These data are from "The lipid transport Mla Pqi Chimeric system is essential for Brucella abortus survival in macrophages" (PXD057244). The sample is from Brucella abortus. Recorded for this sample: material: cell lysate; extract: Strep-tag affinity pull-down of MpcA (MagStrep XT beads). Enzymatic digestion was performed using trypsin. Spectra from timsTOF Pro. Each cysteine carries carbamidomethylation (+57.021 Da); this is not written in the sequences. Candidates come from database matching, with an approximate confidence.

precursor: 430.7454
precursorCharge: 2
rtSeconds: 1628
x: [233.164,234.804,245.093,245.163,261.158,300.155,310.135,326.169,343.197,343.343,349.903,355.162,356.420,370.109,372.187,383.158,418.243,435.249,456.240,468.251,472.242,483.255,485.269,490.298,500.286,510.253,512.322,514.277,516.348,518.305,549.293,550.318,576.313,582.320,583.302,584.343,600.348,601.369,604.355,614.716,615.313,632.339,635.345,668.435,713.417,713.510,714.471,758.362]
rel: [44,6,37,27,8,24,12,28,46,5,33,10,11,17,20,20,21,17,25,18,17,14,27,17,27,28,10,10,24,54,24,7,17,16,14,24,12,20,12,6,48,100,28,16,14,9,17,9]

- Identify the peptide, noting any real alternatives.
  FLKENPL
Reliability: 0.99
Other possibilities: none close

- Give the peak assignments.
  a2 233.164, b2 261.158, y3-NH3 326.169, y3 343.197, int KEN 372.187, y4 472.242, int LKEN 485.269, a4 490.298, b4-H2O 500.286, b4 518.305, y5-H2O 582.320, y5-NH3 583.302, b5-NH3 615.313, b5 632.339, y6 713.417

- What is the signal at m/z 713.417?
  mz=713.417; ion=y6; description=the last 6 residues (LKENPL), charge 1+